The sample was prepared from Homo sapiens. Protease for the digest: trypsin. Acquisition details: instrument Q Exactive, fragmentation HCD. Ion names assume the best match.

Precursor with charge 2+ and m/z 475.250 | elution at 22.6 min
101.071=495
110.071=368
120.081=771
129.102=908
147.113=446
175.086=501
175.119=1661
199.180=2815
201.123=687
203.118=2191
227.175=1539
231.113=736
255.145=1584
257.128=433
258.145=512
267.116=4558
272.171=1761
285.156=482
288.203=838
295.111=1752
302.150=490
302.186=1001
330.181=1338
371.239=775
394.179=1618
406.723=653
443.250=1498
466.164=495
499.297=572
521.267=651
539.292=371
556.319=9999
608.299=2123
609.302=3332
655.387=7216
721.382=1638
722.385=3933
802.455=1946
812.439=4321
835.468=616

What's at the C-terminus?
R, that is, arginine.

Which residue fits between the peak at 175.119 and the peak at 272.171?
A gap of 97.052 fits proline (P), residue mass 97.053.

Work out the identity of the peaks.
{"imm Q": 101.071, "imm F": 120.081, "y(1)": 175.119, "b(2)-CH4SO": 231.113, "y(2)-NH3": 255.145, "a(2)": 267.116, "y(2)": 272.171, "VGQ internal": 285.156, "b(2)": 295.111, "b(3)-CH4SO": 330.181, "y(3)": 371.239, "b(3)": 394.179, "parent-CH4SO²⁺": 443.250, "y(4)": 499.297, "y(5)-NH3": 539.292, "y(5)": 556.319, "y(6)": 655.387, "y(7)": 802.455}

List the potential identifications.
M[+15.9949]FVGQVPR - 99%

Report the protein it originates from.
CUGBP Elav-like family member 1 (CELF1, Q92879), residues 18 to 25.

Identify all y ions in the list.
y1, y2, y3, y4, y5, y6 and y7.